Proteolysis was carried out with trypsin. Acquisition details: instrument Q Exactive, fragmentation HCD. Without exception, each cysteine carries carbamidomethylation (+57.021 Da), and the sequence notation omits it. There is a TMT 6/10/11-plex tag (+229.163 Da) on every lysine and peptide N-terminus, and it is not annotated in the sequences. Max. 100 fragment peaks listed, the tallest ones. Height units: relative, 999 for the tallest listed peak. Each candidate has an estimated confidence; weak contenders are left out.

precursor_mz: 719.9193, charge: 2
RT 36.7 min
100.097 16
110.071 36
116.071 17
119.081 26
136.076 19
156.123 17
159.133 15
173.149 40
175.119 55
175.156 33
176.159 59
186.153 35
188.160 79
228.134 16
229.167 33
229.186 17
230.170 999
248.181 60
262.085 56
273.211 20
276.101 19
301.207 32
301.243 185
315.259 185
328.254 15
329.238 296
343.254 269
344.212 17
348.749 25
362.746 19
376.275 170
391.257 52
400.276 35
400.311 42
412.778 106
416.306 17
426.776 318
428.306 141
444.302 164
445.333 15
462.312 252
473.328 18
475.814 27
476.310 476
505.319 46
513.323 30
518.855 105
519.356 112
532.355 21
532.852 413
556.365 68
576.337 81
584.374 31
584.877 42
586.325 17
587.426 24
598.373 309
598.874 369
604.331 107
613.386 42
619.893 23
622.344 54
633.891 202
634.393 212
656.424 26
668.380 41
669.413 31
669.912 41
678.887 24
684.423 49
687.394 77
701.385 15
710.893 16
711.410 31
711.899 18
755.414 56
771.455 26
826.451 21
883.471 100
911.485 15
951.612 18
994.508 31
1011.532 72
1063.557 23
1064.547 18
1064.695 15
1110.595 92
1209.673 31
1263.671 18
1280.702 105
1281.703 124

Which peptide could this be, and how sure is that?
VVQGASYEK [very high]

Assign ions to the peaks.
136.076 immonium Y, 230.170 intact tag, 301.243 a1, 329.238 b1, 376.275 y1, 400.311 a2, 428.306 b2, 505.319 y2, 556.365 b3, 613.386 b4, 656.424 a5, 668.380 y3, 684.423 b5, 711.410 prec-NH3 2+, 755.414 y4, 771.455 b6, 826.451 y5, 883.471 y6, 994.508 y7-NH3, 1011.532 y7, 1063.557 b8, 1110.595 y8

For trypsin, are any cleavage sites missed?
No missed cleavages.

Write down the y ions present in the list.
y1, y2, y3, y4, y5, y6, y7 and y8.

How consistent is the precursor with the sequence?
The calculated m/z comes out at 719.9189, for an error of +0.5 ppm.

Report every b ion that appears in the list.
b1, b2, b3, b4, b5, b6 and b8.